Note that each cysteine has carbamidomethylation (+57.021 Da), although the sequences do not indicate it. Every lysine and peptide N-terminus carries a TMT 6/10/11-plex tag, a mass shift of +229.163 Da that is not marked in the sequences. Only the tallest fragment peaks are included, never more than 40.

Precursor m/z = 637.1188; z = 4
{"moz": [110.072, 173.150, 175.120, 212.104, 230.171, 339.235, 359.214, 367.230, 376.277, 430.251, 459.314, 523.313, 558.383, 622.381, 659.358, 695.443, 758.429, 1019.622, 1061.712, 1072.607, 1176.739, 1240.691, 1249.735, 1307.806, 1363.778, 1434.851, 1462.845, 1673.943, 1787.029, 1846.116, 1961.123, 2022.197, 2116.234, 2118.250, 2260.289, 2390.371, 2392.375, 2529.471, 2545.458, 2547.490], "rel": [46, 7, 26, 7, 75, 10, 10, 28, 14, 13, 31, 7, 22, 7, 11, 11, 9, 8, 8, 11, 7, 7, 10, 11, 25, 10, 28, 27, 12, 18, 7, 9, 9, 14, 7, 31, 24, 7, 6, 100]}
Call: HPELADKNVPNLHVM(+15.99)K
Conf.: 99%
Also possible: -
Precursor error: +0.2 ppm; Bond coverage: 9 of 15; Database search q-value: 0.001
Interpreted peaks: 110.072 is Imm-H, 230.171 is whole tag, 339.235 is a1, 367.230 is b1, 376.277 is y1, 459.314 is y2-64, 523.313 is y2, 558.383 is y3-64, 622.381 is y3, 695.443 is y4-64, 1019.622 is y7-64, 1249.735 is b7, 1363.778 is b8, 1434.851 is a9, 1462.845 is b9, 1673.943 is b11, 1787.029 is b12, 2545.458 is precursor

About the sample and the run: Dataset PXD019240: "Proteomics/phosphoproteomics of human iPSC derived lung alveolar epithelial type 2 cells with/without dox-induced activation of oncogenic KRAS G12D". The biological material was derived from Homo sapiens. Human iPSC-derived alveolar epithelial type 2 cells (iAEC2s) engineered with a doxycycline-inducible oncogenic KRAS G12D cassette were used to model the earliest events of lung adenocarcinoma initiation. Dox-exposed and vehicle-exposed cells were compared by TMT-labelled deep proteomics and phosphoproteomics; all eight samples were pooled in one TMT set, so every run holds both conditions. Experimental condition: strain: iPSC line with NKX2-1 GFP and SFTPC tdTomato reporters; material: iPSC-derived alveolar epithelial type 2 cells; genotype: doxycycline-inducible KRAS G12D in AAVS1; extract: whole proteome; tmt mix: doxycycline vs vehicle. For digestion, trypsin was used. Measurements were performed with Q Exactive HF-X as the instrument. Charge deconvolution was applied to those fragments whose charge was readable.